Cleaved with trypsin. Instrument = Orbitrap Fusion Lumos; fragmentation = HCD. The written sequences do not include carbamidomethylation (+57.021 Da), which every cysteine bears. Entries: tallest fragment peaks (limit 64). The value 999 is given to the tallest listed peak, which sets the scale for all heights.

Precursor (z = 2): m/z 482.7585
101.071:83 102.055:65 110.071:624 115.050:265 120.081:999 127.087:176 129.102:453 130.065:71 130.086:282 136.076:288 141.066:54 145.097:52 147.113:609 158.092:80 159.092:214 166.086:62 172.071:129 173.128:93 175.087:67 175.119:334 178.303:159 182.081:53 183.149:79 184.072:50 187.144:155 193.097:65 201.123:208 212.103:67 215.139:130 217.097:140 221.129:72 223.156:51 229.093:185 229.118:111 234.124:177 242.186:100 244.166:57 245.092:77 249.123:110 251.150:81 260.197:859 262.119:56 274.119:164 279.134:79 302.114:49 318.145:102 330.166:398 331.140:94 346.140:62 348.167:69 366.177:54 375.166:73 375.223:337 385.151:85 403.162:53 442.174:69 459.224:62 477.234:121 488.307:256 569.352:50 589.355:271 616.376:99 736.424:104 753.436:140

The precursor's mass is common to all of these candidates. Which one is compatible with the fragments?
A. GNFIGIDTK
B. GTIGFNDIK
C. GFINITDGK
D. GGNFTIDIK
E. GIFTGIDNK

D = GGNFTIDIK. The b and y ions that match come to 2 for A, 3 for B, 1 for C, 8 for D and 1 for E.

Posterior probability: 0.99
Identified fragments:
115.05  b2+
120.08  F immonium
129.10  y1-H2O+
130.09  y1-NH3+
147.11  y1+
229.09  b3+
242.19  y2-H2O+
260.20  y2+
330.17  int(TID)
375.22  y3+
477.23  int(FTID)
488.31  y4+
589.36  y5+
736.42  y6+